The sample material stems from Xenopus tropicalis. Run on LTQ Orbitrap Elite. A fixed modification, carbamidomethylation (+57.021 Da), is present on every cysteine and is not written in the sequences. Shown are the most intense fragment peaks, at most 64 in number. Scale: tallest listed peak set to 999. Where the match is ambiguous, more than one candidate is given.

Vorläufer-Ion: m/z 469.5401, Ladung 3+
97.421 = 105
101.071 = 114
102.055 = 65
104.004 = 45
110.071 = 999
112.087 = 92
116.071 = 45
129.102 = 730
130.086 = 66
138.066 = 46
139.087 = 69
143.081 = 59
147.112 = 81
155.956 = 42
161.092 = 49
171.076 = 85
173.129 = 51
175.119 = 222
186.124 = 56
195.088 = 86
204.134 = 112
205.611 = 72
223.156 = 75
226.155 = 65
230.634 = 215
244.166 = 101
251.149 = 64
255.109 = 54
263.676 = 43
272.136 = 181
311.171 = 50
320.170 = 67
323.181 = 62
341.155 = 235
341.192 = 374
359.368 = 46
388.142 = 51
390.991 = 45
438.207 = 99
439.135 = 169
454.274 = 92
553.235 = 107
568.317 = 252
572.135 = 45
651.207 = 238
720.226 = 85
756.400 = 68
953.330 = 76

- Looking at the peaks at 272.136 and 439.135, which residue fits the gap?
  Gap of 166.999 observed, consistent with residue mass 166.998 for serine (S) with phosphorylation.

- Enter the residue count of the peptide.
  It contains 12 residues.

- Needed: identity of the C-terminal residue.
  Lysine, K.

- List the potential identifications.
  DRS(ph)PDSTNIHGK
ID confidence: 0.99

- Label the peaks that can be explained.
  110.071 is immonium H, 112.087 is immonium R-NH3, 129.102 is y1-H2O+, 130.086 is y1-NH3+, 147.112 is y1+, 186.124 is y2-H2O+, 195.088 is internal HG, 204.134 is y2+, 223.156 is internal IH-CO, 251.149 is internal IH, 255.109 is b2-NH3+, 272.136 is b2+, 323.181 is y3-H2O+, 341.155 is b3-H3PO4+, 341.192 is y3+, 438.207 is b4-H3PO4+, 439.135 is b3+, 454.274 is y4+, 553.235 is b5-H3PO4+, 568.317 is y5+, 651.207 is b5+, 720.226 is b6-H2O+, 756.400 is y7+, 953.330 is b8+

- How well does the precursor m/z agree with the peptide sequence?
  A theoretical m/z of 469.5402 puts the error at -0.2 ppm.

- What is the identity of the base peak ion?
  For m/z 110.071, the assignment is immonium H: the immonium ion of histidine.

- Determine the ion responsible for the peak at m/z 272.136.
  You are looking at b2+ at m/z 272.136, which corresponds to the first 2 residues (DR), charge 1+.